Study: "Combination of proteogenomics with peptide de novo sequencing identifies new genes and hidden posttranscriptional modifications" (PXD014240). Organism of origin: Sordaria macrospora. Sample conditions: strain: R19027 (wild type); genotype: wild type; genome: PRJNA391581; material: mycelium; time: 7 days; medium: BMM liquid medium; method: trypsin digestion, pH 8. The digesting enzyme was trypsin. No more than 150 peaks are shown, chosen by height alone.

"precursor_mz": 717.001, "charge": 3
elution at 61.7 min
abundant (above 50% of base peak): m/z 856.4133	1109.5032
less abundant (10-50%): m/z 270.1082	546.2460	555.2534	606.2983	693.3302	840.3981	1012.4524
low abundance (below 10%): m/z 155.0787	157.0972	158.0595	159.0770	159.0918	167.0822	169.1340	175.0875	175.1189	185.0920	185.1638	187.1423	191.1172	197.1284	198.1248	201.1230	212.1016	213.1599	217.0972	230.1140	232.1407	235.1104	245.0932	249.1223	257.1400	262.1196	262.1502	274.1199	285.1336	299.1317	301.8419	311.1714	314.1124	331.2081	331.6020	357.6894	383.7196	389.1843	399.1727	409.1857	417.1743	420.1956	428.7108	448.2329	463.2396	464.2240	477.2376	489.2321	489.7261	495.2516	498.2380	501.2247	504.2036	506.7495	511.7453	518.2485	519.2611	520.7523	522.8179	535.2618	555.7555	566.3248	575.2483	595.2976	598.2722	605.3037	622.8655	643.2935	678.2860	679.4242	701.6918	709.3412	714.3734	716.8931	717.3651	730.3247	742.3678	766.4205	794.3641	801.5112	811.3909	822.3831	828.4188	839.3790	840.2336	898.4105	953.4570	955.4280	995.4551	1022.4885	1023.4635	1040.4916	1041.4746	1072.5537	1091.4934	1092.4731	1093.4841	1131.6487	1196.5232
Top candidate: FNFHPVNPSPGDFSAAW(ox)SR
Estimated confidence: high, 90%
Also possible: none close
Mods: oxidation on W17
Elemental formula: C99H133N27O28
Monoisotopic mass: 2147.9813 Da
Share of listed intensity explained: 85%
Cleavages seen: 17 of 18
Measured neutral mass: 2147.981 Da
Identified fragments: 157.0972 int PS-CO; 159.0770 int SA; 159.0918 Imm-W; 167.0822 int PS-H2O; 169.1340 int PV-CO; 175.1189 y1; 185.0920 int PS; 197.1284 int PV; 212.1016 int NP; 230.1140 int SAA; 245.0932 b2-NH3; 257.1400 int FH-CO; 262.1196 b2; 262.1502 y2; 270.1082 int PGD; 274.1199 int AW(ox); 285.1336 int FH; 311.1714 int PVN; 409.1857 b3; 417.1743 int PGDF; 420.1956 b7-NH3²⁺; 428.7108 b7²⁺; 448.2329 int HPVN; 464.2240 y3; 477.2376 b8²⁺; 511.7453 b9-H2O²⁺; 518.2485 a4; 520.7523 b9²⁺; 535.2618 y4; 546.2460 b4; 555.2534 y10²⁺; 555.7555 y10²⁺+i; 575.2483 int PGDFSA; 606.2983 y5; 643.2935 b5; 693.3302 y6; 714.3734 a6; 742.3678 b6; 822.3831 y7-H2O; 828.4188 a7; 839.3790 b7-NH3; 840.3981 y7; 856.4133 b7; 953.4570 b8; 955.4280 y8; 1012.4524 y9; 1022.4885 b9-H2O; 1023.4635 b9-NH3; 1040.4916 b9; 1091.4934 y10-H2O; 1092.4731 y10-NH3; 1093.4841 y10-NH3+i; 1109.5032 y10; 1196.5232 y11